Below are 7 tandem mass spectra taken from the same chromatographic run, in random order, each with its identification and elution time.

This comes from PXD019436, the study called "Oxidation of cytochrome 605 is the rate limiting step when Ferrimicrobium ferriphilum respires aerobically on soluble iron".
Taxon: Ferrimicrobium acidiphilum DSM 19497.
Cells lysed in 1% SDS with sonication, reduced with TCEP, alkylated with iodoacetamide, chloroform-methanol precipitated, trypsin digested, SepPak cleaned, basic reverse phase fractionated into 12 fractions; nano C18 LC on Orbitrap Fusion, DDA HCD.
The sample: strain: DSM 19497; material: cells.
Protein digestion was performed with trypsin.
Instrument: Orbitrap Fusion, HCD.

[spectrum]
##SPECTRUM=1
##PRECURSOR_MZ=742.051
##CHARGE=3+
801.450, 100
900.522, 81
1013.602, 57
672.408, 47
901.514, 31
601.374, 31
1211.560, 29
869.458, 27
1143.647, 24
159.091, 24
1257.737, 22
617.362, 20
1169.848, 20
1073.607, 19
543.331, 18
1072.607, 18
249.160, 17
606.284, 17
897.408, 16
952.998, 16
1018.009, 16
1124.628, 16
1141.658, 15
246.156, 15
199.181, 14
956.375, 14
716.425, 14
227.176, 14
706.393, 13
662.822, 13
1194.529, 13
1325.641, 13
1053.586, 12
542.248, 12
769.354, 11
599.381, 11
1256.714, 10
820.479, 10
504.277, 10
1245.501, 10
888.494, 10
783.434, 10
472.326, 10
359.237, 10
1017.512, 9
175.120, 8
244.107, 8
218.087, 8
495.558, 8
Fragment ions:
- 175.120: y1
- 246.156: y2
- 359.237: y3
- 472.326: y4
- 601.374: y5
- 672.408: y6
- 801.450: y7
- 900.522: y8
- 1013.602: y9
- 1141.658: y10
- 769.354: b7
- 897.408: b9
- 1211.560: b11
- 783.434: y7-H2O
- 1124.628: y10-NH3
- 1194.529: b11-NH3
- 249.160: a2
- 199.181: LL-CO internal
- 227.176: LL internal
- 244.107: GW internal
- 159.091: immonium W
Candidate: YIGSSNFAGWQLVEAELLAR (confidence 99%)
Likely co-fragmented peptide: SDVAM(ox)YDSAFAALYYPWIK [z=3] - y4 543.331, y5 706.393, y6 869.458, b9 956.375, y8 1053.586
RT: 50.6 min

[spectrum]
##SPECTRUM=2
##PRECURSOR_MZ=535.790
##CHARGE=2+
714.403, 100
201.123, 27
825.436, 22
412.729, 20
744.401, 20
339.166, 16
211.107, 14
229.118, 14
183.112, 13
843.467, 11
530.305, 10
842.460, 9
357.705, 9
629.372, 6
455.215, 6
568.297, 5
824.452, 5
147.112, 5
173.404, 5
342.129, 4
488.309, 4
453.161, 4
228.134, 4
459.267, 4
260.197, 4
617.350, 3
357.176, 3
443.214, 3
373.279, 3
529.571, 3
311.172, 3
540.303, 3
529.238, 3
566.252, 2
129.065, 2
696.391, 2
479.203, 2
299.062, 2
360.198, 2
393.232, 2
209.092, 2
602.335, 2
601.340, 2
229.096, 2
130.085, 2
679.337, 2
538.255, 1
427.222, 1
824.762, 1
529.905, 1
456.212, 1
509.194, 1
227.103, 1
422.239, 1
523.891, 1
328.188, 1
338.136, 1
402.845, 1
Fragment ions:
- 147.112: y1
- 260.197: y2
- 373.279: y3
- 488.309: y4
- 617.350: y5
- 714.403: y6
- 357.705: y6^2
- 842.460: y7
- 229.118: b2
- 357.176: b3
- 130.085: y1-NH3
- 696.391: y6-H2O
- 824.452: y7-H2O
- 825.436: y7-NH3
- 412.729: y7-H2O^2
- 211.107: b2-H2O
- 339.166: b3-H2O
- 201.123: a2
- 209.092: PE-H2O internal
- 227.103: PE internal
- 228.134: VQ internal
- 342.129: PED internal
- 455.215: PEDL internal
- 568.297: PEDLL internal
Candidate: EVQPEDLLK (confidence 99%)
RT: 30.5 min

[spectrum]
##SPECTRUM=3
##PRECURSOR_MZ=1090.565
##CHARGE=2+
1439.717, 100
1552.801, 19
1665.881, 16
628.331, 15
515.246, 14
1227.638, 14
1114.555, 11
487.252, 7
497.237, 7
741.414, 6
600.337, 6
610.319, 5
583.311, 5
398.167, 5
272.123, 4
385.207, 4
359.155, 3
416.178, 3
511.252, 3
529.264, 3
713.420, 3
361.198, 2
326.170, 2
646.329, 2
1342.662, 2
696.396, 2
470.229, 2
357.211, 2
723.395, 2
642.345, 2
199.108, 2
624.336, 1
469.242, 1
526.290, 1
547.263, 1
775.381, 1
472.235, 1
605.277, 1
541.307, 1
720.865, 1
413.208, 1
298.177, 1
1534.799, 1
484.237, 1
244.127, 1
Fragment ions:
- 361.198: y2
- 547.263: y4
- 646.329: y5
- 775.381: y6
- 1114.555: y9
- 1227.638: y10
- 1342.662: y11
- 1439.717: y12
- 1552.801: y13
- 1665.881: y14
- 244.127: b3
- 359.155: b4
- 416.178: b5
- 515.246: b6
- 628.331: b7
- 741.414: b8
- 1534.799: b15
- 472.235: y3-H2O
- 398.167: b5-H2O
- 497.237: b6-H2O
- 610.319: b7-H2O
- 487.252: a6
- 600.337: a7
- 713.420: a8
- 272.123: GVD internal
- 326.170: IPD internal
- 385.207: DGVI internal
Candidate: SGVDGVIIPDLPIEEVGEWR (confidence 99%)
RT: 46.6 min

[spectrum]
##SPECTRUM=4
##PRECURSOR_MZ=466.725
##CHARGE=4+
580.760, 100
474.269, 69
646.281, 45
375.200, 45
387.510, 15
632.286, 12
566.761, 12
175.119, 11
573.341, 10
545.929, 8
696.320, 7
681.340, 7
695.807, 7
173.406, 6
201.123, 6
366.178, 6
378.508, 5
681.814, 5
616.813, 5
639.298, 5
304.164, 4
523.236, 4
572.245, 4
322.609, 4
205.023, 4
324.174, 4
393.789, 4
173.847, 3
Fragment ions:
- 175.119: y1
- 304.164: y2
- 375.200: y3
- 474.269: y4
- 573.341: y5
- 616.813: y10^2
- 681.340: y11^2
- 545.929: y13^3
- 366.178: b3
- 632.286: b5
- 580.760: b9^2
- 387.510: b9^3
- 646.281: b10^2
- 695.807: b11^2
- 572.245: b9-NH3^2
- 201.123: a2
Candidate: DIHHEDREQMVVAER (confidence 99%)
RT: 23.3 min

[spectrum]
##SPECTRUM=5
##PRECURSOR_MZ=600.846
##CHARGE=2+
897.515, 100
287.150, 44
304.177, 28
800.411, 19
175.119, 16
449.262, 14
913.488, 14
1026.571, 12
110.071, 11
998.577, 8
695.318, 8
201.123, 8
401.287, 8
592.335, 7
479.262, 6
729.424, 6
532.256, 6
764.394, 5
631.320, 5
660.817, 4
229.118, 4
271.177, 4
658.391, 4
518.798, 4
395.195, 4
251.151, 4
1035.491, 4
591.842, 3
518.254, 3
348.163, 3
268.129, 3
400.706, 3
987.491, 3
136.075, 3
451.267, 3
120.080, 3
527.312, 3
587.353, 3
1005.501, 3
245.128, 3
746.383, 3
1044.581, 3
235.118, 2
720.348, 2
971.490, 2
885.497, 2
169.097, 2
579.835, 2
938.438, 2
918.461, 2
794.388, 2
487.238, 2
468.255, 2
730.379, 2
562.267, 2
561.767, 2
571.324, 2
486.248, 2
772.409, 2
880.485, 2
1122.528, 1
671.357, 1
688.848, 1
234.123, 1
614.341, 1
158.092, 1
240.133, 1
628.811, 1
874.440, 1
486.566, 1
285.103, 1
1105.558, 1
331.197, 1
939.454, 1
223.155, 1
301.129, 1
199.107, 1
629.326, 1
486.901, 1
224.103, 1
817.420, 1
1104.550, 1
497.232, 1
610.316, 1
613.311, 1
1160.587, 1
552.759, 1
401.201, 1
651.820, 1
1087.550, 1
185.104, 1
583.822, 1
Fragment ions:
- 175.119: y1
- 401.287: y3
- 587.353: y5
- 658.391: y6
- 729.424: y7
- 897.515: y9
- 449.262: y9^2
- 527.312: y10^2
- 304.177: b2
- 614.341: b6
- 671.357: b7
- 800.411: b8
- 400.706: b8^2
- 913.488: b9
- 1026.571: b10
- 158.092: y1-NH3
- 271.177: y2-NH3
- 880.485: y9-NH3
- 518.798: y10-NH3^2
- 287.150: b2-NH3
- 772.409: a8
- 885.497: a9
- 998.577: a10
- 591.842: p-H2O^2
- 592.335: p-NH3^2
- 169.097: PA internal
- 240.133: PAA internal
- 497.232: PAAAGE internal
- 120.080: immonium F
Candidate: FRPAAAGEIIR (confidence 99%)
Likely co-fragmented peptide: DILHPTSPGSVYHM(ox)TK [z=3] - b2 229.118, y3 395.195, b4 479.262, y4 532.256, y5 695.318, b7 764.394, y6 794.388, y8 938.438, b10 1005.501, y9 1035.491, y10 1122.528
RT: 24.0 min

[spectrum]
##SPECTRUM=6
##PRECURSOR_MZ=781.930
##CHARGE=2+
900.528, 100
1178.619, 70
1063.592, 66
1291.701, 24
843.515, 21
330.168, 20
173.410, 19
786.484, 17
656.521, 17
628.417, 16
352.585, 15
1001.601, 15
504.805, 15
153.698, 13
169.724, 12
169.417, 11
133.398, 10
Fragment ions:
- 628.417: y5
- 786.484: y7
- 900.528: y9
- 1063.592: y10
- 1178.619: y11
- 1291.701: y12
- 330.168: TLD internal
Candidate: GLTLDYGGSALLVQR (confidence 99%)
RT: 37.9 min

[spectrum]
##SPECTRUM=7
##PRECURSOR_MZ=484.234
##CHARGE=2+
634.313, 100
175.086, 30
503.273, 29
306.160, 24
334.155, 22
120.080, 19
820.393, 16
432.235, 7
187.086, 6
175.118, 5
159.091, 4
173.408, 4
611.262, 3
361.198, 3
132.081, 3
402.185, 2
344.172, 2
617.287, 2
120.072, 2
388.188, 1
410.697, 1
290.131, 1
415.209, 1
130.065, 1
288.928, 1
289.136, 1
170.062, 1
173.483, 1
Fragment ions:
- 175.118: y1
- 361.198: y2
- 432.235: y3
- 503.273: y4
- 634.313: y5
- 820.393: y6
- 410.697: y6^2
- 334.155: b2
- 344.172: y2-NH3
- 415.209: y3-NH3
- 617.287: y5-NH3
- 402.185: y6-NH3^2
- 306.160: a2
- 120.080: immonium F
- 159.091: immonium W
Candidate: FWMAAWR (confidence 99%)
RT: 37.3 min